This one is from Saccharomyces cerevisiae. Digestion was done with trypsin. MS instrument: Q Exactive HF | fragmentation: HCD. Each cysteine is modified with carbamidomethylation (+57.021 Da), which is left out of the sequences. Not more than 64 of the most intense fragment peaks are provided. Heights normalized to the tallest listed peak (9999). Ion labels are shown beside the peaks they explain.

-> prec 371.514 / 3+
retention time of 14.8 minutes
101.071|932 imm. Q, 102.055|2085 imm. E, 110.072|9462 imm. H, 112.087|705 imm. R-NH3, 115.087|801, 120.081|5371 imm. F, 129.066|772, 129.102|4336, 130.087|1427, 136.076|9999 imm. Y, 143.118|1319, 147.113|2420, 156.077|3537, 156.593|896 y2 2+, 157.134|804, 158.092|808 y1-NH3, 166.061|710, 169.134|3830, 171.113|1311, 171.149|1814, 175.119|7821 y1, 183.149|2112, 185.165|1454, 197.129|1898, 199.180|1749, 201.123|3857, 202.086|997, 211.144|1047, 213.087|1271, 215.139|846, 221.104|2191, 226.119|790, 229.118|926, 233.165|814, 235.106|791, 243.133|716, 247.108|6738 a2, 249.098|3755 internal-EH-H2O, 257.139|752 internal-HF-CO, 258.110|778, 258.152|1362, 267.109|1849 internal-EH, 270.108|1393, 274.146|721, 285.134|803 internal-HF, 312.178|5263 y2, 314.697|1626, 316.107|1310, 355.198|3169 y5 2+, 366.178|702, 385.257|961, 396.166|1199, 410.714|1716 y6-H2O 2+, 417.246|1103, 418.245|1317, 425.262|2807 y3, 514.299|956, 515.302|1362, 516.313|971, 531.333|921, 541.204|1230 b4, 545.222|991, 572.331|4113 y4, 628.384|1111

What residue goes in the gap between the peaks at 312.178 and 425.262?
Spacing 113.084 -> leucine or isoleucine (L/I), residue mass 113.084.

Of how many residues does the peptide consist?
8 residues long.

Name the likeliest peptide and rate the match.
  (pyro)-QYEHFIHR 0.99